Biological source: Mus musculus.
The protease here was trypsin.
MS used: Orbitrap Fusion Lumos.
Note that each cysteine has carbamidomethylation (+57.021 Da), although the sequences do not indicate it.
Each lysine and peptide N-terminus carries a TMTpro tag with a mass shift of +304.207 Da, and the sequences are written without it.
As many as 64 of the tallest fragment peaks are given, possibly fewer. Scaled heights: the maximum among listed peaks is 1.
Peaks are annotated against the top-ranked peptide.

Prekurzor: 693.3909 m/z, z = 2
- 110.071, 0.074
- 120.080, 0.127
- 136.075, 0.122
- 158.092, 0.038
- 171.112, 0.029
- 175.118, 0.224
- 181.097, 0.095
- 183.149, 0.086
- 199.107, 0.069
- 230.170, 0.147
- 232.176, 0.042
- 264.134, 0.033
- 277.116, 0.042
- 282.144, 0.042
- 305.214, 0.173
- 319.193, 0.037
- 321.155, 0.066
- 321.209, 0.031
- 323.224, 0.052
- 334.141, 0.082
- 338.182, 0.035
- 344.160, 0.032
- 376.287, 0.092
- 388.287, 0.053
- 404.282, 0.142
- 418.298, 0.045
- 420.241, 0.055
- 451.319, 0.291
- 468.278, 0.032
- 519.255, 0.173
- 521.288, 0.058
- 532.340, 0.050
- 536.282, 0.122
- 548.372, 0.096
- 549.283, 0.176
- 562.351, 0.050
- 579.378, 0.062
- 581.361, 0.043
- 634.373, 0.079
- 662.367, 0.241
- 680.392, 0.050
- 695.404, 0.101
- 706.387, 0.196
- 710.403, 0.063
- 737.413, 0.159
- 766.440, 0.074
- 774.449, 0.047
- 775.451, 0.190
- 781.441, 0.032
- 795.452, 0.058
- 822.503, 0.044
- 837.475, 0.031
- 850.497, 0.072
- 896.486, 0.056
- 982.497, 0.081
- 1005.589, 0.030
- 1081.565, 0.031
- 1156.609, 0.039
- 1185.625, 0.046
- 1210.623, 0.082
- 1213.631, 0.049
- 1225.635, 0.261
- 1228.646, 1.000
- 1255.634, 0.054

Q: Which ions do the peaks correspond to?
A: 175.12 -> y1 +R, 338.18 -> y2 +Y, 536.28 -> y4 +PT, 706.39 -> y6 +GI, 982.50 -> y8 +FE, 404.28 -> b1 +V, 680.39 -> b3 +FE, 737.41 -> b4 +G, 850.50 -> b5 +I, 158.09 -> y1-NH3, 321.16 -> y2-NH3, 519.26 -> y4-NH3, 376.29 -> a1, 822.50 -> a5, 334.14 -> internal-FEG, 120.08 -> immonium F, 136.08 -> immonium Y, 305.21 -> tag ion

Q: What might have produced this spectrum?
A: VFEGIPTYR
Match confidence: 0.99
Alternatives: none in contention
Likely also present: DEILPTTPISEQK (3+), giving 451.32 -> y1, 549.28 -> b2, 579.38 -> y2, 662.37 -> b3, 775.45 -> b4, 795.45 -> y4, 1005.59 -> y6